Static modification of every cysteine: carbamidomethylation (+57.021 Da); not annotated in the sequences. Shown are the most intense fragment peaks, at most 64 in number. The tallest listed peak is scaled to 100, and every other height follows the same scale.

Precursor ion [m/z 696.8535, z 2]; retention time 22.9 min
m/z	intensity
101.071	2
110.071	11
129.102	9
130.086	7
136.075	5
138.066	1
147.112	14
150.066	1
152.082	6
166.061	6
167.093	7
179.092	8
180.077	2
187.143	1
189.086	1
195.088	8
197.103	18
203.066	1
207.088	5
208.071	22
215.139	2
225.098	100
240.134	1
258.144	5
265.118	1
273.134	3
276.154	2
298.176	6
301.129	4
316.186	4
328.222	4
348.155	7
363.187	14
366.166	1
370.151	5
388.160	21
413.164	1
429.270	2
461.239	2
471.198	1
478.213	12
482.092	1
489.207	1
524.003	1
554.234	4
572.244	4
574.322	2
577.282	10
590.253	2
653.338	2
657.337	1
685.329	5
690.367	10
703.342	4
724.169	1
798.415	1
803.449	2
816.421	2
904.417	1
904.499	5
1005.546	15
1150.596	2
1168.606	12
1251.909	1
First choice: SHYTTILVDSEK
Conf.: 0.99
Calculated mass: 1391.6933 Da
Error: -0.6 ppm
Intensity explained: 81%
Bond coverage: 11 of 11
Organism: Homo sapiens
Observed mass: 1391.692 Da
Annotated peaks: b2 at 225.098 | b3 at 388.160 | a2 at 197.103 | y9 at 1005.546 | y3 at 363.187 | y1 at 147.112 | y4 at 478.213 | y10 at 1168.606 | imm. H at 110.071 | y6 at 690.367 | y5 at 577.282 | y1-H2O at 129.102 | YTT-H2O internal at 348.155 | y1-NH3 at 130.086 | TTI-H2O internal at 298.176 | b6-H2O at 685.329 | y8 at 904.499 | b2-H2O at 207.088 | imm. Y at 136.075 | b3-H2O at 370.151 | y2-H2O at 258.144 | TIL internal at 328.222 | HY internal at 301.129 | TTI internal at 316.186 | b5-H2O at 572.244 | b6 at 703.342 | HY-CO internal at 273.134 | y2 at 276.154 | y10-H2O at 1150.596 | y7 at 803.449 | b7 at 816.421 | b5 at 590.253 | TI internal at 215.139 | TTIL internal at 429.270 | y11^2 at 653.338 | b4 at 489.207 | YT internal at 265.118 | b4-H2O at 471.198 | YTT internal at 366.166 | b7-H2O at 798.415 | TI-CO internal at 187.143 | DS internal at 203.066

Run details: The specimen is from Homo sapiens. Sample conditions: method: PRM, Q Exactive, gel band 75-150 kDa; material: recombinant human full-length alpha-Klotho protein (control). Peptides were fragmented with HCD.